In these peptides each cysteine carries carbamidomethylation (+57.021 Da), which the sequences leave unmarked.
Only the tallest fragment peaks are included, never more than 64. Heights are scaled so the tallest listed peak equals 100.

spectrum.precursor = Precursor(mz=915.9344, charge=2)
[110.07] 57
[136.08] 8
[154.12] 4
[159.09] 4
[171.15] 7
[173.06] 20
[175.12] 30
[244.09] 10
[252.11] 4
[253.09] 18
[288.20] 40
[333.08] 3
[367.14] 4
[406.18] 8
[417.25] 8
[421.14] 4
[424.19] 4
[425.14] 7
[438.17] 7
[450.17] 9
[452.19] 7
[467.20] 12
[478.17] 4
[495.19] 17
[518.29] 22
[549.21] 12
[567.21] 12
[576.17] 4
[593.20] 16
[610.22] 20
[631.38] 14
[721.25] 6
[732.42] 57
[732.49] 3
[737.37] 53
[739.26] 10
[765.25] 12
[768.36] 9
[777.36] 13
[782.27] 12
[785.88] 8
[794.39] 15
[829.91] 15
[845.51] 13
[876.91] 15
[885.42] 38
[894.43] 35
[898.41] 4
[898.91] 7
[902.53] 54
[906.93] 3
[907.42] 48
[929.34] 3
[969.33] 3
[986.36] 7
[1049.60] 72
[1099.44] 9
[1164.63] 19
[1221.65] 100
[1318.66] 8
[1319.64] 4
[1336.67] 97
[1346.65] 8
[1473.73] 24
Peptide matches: {"[Carbamyl]-EANHDGDFGITLTELR": "fairly high"}
PTMs: carbamylation on the N-terminus
Precursor error: -0.1 ppm
Share of listed intensity explained: 80%
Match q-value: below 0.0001
Species: Mus musculus
Observed mass: 1829.854 Da
Residues whose order the peaks leave open: none
Fragment matches:
- imm. H, 110.07
- b1, 173.06
- y1, 175.12
- b2, 244.09
- internal-NH, 252.11
- internal-HD, 253.09
- y2, 288.20
- internal-NHD, 367.14
- y3, 417.25
- internal-HDGD, 425.14
- internal-ANHD, 438.17
- a4, 467.20
- b4-17, 478.17
- b4, 495.19
- y4, 518.29
- b5-17, 593.20
- b5, 610.22
- y5, 631.38
- y6, 732.42
- y13^2, 737.37
- b7-17, 765.25
- b7, 782.27
- y14-17^2, 785.88
- y14^2, 794.39
- y15^2, 829.91
- y7, 845.51
- y8, 902.53
- precursor-18^2, 906.93
- precursor-17^2, 907.42
- b8, 929.34
- b9-17, 969.33
- b9, 986.36
- y9, 1049.60
- b10, 1099.44
- y10, 1164.63
- y11, 1221.65
- y12-18, 1318.66
- y12-17, 1319.64
- y12, 1336.67
- y13, 1473.73

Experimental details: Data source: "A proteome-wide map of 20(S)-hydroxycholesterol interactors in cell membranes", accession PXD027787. Sample organism: Mus musculus. Experimental condition: strain: NIH3T3; material: cell lysate; extract: biotinylated 20(S)-hydroxycholesterol probe pulldown. The digesting enzyme was trypsin. Fragmentation method: HCD.